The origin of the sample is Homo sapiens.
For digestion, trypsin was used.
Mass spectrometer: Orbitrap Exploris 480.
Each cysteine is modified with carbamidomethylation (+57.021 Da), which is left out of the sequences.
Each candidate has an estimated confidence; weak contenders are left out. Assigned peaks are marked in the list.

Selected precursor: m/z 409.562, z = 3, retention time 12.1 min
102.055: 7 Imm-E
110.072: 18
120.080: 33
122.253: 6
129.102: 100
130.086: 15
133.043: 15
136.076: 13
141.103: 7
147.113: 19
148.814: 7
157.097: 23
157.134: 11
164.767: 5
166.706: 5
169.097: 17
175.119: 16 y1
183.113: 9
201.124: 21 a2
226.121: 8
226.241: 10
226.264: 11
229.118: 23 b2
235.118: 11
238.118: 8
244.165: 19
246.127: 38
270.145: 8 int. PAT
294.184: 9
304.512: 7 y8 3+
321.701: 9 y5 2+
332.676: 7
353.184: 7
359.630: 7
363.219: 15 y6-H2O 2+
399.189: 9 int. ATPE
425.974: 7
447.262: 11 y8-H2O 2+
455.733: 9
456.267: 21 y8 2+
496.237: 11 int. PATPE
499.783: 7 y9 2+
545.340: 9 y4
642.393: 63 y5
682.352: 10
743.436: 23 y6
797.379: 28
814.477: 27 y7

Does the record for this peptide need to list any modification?
No, nothing to report.

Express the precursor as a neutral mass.
1225.664 Da, which is the difference m/z − 1.00728 multiplied by 3.

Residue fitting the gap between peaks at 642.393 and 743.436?
gap=101.043; residue=threonine (T); residue mass=101.048

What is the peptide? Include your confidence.
LDSPATPEKIR
P(correct): 99%